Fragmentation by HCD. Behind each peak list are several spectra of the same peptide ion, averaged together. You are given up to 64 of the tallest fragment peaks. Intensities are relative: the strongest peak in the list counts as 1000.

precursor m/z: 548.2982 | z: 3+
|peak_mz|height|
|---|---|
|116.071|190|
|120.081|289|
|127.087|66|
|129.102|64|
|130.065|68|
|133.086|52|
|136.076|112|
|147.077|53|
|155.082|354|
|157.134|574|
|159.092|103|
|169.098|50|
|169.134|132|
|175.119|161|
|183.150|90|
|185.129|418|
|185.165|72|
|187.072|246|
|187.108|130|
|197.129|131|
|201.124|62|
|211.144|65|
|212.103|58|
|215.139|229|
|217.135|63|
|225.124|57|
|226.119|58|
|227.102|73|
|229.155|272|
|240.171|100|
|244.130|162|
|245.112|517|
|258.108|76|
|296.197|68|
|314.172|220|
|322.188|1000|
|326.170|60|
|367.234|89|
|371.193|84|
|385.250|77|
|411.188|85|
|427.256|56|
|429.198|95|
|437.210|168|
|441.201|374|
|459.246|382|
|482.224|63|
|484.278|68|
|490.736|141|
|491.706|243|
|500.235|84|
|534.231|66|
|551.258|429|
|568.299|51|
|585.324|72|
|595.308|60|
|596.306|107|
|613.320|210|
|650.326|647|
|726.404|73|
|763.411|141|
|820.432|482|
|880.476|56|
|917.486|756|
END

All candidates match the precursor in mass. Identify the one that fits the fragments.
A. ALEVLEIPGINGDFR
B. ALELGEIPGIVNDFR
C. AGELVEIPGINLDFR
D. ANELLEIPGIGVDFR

(B)
How many b and y ions does each candidate match? 5 for A, 15 for B, 5 for C and 5 for D.

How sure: firm
Annotated peaks: y1 +R (175.119); y2 +F (322.188); y4 +ND (551.258); y5 +V (650.326); y6 +I (763.411); y7 +G (820.432); y8 +P (917.486); y8++ (459.246); b2 +AL (185.129); b3 +E (314.172); b4 +L (427.256); b5 +G (484.278); b6 +E (613.320); b7 +I (726.404); b9 +PG (880.476); y4-NH3 (534.231); b6-H2O (595.308); a2 (157.134); a6 (585.324); int. PG-CO (127.087); int. PG (155.082); int. IP-CO (183.150); int. GE (187.072); int. IP (211.144); int. PGIV (367.234); int. ELGE (429.198); int. PGIVND (596.306); Imm-F (120.081)